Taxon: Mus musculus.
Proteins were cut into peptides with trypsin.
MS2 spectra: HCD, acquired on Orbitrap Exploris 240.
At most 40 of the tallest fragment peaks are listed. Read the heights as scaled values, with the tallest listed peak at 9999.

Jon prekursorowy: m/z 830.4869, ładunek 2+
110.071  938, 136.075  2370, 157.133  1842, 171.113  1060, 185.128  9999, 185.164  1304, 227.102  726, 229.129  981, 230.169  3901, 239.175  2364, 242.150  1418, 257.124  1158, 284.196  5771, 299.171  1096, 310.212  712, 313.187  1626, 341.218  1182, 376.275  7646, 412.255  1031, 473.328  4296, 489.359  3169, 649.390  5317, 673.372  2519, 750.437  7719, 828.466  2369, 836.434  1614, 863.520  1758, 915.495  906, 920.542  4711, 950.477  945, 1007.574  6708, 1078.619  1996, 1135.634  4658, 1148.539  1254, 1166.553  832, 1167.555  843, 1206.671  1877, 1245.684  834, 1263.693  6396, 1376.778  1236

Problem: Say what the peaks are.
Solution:
157.133	a2
171.113	AV internal
185.128	b2
230.169	intact tag
242.150	IGA internal
257.124	GAGA internal
284.196	b3
299.171	IGAG internal
341.218	AVIG internal
376.275	y1
489.359	y2
649.390	y3
750.437	y4
863.520	y5
920.542	y6
1007.574	y7
1078.619	y8
1135.634	y9
1206.671	y10
1245.684	y11-H2O
1263.693	y11
1376.778	y12

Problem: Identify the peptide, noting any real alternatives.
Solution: IAVIGAGASGLTC[+57.0215]IK[+229.1629]
Certainty: 99%

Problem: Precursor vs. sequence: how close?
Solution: Against the calculated m/z of 830.4869, the error is 0.0 ppm.